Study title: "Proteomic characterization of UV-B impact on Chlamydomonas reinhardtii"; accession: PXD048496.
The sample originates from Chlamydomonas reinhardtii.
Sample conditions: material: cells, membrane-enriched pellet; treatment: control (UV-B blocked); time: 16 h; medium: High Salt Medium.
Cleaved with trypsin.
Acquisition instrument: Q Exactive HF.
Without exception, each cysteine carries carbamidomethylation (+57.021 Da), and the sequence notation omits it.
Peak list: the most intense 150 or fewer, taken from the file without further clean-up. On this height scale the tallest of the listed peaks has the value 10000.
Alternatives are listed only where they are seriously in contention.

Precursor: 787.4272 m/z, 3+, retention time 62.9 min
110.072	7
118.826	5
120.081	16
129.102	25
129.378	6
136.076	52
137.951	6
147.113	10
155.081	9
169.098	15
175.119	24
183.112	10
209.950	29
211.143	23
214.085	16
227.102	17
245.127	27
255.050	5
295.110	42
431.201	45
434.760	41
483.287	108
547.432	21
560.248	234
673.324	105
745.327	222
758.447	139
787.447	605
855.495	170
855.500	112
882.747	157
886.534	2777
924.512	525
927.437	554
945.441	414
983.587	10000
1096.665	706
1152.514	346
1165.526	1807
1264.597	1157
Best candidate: IPFWEGQSYGVIPPGTK(+42.05)INSK [30%]; or none of these [70%]
Observed mass: 2359.260 Da
Peak labels: {"120.081": "imm(F)", "129.102": "y1-H2O", "136.076": "imm(Y)", "147.113": "y1", "155.081": "int(PG)", "211.143": "b2", "245.127": "int(PF)", "434.760": "y8-H2O^2", "483.287": "y9-H2O^2", "560.248": "int(PFWE)", "673.324": "b5", "745.327": "int(PFWEGQ)", "886.534": "y8", "927.437": "b8-H2O", "945.441": "b8", "983.587": "y9", "1096.665": "y10", "1165.526": "b10", "1264.597": "b11"}